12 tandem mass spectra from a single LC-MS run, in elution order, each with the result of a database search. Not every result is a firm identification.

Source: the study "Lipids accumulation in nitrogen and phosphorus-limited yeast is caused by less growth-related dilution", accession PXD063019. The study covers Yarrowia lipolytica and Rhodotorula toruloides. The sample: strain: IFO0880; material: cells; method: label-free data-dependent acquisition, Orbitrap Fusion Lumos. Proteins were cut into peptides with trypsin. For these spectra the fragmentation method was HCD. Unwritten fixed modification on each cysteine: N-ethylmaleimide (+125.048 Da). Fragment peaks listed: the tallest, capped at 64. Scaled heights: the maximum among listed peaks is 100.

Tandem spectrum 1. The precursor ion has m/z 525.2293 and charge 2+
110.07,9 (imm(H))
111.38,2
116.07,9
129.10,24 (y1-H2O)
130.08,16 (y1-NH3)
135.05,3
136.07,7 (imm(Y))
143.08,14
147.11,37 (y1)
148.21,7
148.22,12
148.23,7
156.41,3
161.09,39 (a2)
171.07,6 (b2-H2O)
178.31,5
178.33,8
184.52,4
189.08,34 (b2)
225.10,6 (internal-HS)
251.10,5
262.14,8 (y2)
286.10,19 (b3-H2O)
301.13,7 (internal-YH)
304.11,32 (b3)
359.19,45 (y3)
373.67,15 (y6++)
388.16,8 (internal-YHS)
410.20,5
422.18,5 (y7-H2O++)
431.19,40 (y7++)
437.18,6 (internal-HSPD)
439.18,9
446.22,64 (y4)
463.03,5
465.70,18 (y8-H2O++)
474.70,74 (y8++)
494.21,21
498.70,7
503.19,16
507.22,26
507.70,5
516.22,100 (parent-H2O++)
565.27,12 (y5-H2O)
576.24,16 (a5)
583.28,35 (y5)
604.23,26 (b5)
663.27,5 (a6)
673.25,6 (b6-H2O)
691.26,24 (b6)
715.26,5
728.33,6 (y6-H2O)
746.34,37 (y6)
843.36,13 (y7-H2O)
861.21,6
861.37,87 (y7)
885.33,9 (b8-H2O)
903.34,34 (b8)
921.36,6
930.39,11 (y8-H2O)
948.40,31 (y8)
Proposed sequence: TSDYHSPDK (confidence 0.99)
PTMs: none
Molecular formula: C44H64N12O18
Calculated monoisotopic mass: 1048.4462 Da
Mass error: -2.0 ppm
Bonds covered: 8 of 8

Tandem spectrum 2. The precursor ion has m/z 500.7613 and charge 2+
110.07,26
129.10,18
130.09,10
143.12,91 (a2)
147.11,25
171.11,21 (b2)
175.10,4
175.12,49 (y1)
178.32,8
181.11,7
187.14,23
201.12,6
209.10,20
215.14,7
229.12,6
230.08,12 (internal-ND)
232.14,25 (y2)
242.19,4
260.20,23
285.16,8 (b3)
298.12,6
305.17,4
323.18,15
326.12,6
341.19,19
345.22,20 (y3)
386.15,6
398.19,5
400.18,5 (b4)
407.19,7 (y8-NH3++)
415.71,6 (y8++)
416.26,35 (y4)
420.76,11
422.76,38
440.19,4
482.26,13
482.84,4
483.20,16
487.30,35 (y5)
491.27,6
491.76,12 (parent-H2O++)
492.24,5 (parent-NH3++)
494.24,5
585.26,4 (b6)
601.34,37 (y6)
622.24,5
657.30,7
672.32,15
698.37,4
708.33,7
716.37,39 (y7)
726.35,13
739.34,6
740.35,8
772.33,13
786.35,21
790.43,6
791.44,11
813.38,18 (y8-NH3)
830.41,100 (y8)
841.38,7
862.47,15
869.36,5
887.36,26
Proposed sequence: GINDNAALGR (confidence 0.99)
PTMs: none
Molecular formula: C40H69N15O15
Calculated monoisotopic mass: 999.5098 Da
Mass error: -1.7 ppm
Bonds covered: 8 of 9

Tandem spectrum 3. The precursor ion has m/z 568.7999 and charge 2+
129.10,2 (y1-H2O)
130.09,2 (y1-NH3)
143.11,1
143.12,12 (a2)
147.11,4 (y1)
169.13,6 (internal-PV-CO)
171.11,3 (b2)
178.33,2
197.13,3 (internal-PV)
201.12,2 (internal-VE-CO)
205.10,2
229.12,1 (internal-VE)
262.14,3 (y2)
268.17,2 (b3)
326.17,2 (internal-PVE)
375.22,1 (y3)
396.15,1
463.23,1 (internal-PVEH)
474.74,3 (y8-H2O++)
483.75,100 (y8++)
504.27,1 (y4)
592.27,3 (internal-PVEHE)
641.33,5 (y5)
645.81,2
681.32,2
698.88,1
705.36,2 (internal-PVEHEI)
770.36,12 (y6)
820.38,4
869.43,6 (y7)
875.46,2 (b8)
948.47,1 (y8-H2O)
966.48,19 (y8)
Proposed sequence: GLPVEHEIDK (confidence 0.99)
PTMs: none
Molecular formula: C50H81N13O17
Calculated monoisotopic mass: 1135.5873 Da
Mass error: -1.8 ppm
Bonds covered: 8 of 9

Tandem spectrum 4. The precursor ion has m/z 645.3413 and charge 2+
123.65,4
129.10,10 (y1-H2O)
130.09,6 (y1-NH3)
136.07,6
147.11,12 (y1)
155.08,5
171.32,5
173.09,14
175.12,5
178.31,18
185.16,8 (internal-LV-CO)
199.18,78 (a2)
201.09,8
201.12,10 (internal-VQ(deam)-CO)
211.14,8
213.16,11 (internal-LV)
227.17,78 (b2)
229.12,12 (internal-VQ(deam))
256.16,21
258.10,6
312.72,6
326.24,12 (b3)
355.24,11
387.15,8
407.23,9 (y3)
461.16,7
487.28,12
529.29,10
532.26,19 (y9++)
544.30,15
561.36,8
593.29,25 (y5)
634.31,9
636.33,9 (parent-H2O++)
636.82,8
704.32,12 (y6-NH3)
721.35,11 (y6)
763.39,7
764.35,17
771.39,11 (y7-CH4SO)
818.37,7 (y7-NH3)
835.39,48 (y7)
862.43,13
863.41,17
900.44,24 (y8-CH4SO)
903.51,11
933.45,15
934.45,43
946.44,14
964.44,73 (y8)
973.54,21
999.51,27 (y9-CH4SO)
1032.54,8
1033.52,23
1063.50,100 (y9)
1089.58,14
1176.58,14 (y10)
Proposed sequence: LLVQ(deam)NQGEM(ox)LK (confidence 0.99)
PTMs: deamidation on Q4 and oxidation on M9
Molecular formula: C55H96N14O19S
Calculated monoisotopic mass: 1288.6697 Da
Mass error: -1.3 ppm
Bonds covered: 8 of 10

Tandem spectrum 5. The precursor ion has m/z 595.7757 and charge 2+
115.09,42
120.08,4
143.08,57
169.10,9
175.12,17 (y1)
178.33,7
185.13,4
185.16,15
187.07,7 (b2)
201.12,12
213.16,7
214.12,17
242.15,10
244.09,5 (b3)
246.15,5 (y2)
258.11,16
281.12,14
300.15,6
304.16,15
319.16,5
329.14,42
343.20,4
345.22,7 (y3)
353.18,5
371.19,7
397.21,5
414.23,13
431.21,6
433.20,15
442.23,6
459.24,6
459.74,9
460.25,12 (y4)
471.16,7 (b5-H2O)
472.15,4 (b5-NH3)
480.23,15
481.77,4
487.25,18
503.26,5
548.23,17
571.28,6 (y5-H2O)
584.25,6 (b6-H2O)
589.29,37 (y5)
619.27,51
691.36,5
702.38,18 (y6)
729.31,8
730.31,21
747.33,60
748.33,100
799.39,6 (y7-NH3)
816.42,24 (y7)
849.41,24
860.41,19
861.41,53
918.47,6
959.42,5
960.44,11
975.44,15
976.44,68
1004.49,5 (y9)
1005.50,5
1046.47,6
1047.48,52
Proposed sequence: Q(deam)GGMNIEDVAR (confidence 0.98)
PTMs: deamidation on Q1
Molecular formula: C47H79N15O19S
Calculated monoisotopic mass: 1189.5397 Da
Mass error: -2.4 ppm
Bonds covered: 9 of 10

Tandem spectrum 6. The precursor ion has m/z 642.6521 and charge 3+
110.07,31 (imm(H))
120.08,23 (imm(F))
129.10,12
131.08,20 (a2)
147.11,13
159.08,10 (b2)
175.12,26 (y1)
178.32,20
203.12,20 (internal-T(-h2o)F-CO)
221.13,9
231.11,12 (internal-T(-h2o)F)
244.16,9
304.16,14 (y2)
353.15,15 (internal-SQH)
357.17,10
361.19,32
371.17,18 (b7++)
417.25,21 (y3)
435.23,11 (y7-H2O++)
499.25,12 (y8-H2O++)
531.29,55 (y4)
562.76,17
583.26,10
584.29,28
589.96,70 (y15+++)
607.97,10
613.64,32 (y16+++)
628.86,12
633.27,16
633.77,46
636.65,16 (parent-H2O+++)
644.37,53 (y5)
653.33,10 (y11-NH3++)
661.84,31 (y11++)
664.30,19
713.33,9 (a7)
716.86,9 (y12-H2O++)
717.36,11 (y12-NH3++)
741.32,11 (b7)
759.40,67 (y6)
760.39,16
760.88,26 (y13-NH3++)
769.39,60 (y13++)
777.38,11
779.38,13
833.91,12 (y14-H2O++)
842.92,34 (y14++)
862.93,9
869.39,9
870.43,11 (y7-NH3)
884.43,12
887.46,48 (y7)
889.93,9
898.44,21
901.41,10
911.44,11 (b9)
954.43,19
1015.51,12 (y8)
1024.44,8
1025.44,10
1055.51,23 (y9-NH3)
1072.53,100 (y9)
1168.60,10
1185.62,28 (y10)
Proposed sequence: SAT(-h2o)FSQHLGQQDLNLER (confidence 0.80); alternatively SATFS(-h2o)QHLGQQDLNLER (confidence 0.05); alternatively another sequence or form (confidence 0.15)
Too few site-determining ions to place the modification firmly.

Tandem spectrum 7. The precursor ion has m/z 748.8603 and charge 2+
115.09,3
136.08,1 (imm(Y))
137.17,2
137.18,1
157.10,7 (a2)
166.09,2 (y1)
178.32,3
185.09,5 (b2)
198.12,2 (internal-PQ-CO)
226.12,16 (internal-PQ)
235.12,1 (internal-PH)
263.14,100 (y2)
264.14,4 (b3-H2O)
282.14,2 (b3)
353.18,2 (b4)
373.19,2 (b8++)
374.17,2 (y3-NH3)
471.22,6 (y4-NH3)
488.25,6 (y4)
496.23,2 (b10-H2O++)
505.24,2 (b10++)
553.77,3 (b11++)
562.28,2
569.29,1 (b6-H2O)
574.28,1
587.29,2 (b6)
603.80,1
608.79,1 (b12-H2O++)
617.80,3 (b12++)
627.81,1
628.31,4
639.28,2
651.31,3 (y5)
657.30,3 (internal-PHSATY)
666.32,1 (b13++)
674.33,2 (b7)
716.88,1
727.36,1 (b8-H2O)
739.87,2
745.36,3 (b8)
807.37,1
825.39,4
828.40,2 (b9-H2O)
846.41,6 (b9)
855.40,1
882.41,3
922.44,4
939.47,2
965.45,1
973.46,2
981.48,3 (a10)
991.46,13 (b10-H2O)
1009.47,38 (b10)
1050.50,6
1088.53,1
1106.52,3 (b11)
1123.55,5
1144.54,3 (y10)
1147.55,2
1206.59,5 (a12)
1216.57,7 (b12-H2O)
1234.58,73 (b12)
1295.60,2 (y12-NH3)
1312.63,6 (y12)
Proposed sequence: SPPAPHSATYPQPF (confidence 0.99)
PTMs: none
Molecular formula: C70H97N17O20
Calculated monoisotopic mass: 1495.7096 Da
Mass error: -2.4 ppm
Bonds covered: 11 of 13

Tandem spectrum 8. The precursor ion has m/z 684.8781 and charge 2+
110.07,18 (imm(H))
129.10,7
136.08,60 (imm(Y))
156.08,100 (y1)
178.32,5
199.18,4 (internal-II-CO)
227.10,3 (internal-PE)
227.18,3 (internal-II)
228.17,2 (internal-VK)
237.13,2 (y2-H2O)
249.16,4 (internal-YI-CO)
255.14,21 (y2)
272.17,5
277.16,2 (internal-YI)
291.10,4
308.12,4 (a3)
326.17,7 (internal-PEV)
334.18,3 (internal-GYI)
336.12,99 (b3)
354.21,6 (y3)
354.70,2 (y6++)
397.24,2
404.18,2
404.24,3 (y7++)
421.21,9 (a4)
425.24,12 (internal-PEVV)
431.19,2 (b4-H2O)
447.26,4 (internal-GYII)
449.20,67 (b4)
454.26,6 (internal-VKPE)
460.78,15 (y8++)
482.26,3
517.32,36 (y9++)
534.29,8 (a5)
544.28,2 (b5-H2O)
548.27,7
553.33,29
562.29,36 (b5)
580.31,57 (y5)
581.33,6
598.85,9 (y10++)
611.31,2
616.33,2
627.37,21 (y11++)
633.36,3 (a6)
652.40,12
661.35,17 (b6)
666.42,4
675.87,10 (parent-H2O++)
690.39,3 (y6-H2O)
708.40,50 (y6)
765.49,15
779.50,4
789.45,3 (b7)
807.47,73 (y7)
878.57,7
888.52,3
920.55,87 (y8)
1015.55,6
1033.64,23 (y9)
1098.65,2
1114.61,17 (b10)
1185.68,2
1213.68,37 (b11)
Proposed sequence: DGYIIVKPEVVH (confidence 0.99)
PTMs: none
Molecular formula: C64H101N15O18
Calculated monoisotopic mass: 1367.7449 Da
Mass error: -2.4 ppm
Bonds covered: 10 of 11

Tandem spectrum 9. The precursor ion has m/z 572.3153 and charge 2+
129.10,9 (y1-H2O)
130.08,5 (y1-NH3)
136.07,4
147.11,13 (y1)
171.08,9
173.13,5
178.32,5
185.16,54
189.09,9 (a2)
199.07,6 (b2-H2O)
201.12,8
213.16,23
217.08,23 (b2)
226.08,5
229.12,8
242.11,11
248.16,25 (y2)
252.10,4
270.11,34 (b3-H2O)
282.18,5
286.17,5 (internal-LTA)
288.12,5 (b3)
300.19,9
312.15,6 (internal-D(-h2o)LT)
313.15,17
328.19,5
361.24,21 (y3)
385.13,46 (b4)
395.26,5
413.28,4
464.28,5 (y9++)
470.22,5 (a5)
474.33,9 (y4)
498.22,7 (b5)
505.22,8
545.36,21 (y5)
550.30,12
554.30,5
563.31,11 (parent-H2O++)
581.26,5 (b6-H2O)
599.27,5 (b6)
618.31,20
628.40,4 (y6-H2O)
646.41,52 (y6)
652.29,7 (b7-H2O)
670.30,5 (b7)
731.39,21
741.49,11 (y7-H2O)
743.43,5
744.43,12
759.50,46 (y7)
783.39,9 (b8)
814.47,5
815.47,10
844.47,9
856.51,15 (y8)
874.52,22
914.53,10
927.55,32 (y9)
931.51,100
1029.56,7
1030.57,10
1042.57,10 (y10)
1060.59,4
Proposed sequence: TDAD(-h2o)LTAIITK (confidence 0.85); alternatively another sequence or form (confidence 0.15)
PTMs: dehydration on D4
Molecular formula: C50H86N12O18
Calculated monoisotopic mass: 1142.6183 Da
Mass error: -2.0 ppm
Bonds covered: 10 of 10

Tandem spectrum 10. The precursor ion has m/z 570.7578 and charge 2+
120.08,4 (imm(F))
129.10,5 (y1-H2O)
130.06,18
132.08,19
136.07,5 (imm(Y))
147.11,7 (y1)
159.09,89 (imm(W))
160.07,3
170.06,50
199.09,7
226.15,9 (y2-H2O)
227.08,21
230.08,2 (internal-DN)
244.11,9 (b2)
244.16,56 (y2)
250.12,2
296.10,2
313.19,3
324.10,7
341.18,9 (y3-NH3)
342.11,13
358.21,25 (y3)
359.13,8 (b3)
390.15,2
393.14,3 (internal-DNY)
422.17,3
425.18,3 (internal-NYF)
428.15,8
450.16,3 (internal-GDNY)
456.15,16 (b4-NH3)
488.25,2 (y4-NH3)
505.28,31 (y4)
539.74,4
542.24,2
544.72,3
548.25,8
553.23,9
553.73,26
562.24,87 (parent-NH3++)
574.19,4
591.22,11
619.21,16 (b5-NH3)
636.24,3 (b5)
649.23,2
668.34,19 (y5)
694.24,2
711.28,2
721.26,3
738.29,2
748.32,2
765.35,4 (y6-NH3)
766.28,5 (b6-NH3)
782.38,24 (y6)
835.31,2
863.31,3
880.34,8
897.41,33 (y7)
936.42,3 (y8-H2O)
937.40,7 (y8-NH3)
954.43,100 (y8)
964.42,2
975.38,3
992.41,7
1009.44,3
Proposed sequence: WGDNYFNPK (confidence 0.99)
PTMs: none
Molecular formula: C54H69N13O15
Calculated monoisotopic mass: 1139.5036 Da
Mass error: -2.2 ppm
Bonds covered: 8 of 8

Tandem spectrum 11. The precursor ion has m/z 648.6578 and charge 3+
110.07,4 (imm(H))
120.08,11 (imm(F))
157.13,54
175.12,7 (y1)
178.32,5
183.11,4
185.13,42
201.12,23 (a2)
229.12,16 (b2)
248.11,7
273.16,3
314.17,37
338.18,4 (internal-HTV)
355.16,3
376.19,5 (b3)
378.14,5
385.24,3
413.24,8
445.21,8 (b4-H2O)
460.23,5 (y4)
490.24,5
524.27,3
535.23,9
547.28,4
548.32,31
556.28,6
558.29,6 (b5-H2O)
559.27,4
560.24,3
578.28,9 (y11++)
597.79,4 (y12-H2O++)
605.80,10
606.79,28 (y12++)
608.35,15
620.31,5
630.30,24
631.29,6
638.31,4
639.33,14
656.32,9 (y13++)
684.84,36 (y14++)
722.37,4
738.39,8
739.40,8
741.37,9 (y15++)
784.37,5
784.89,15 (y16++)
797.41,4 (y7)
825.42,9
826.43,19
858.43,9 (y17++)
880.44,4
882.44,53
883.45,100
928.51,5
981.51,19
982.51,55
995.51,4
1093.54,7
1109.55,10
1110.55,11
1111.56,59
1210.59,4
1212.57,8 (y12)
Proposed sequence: DLFSIGVGPSSSHTVGPMR (confidence 0.99)
PTMs: none
Molecular formula: C84H134N24O27S
Calculated monoisotopic mass: 1942.9571 Da
Mass error: -2.8 ppm
Bonds covered: 10 of 18

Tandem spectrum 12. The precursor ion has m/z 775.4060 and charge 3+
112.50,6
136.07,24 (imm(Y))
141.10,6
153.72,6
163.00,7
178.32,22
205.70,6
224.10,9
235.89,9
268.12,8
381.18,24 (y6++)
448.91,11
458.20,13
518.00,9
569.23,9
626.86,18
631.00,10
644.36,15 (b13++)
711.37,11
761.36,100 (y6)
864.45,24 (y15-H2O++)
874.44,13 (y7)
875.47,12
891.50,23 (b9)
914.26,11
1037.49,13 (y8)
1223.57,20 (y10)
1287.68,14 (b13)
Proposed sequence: SLGIAHAQLPIGEYLPEMQTR (confidence 0.90)
PTMs: none
Molecular formula: C103H166N28O31S
Calculated monoisotopic mass: 2323.1995 Da
Mass error: -1.4 ppm
Bonds covered: 5 of 20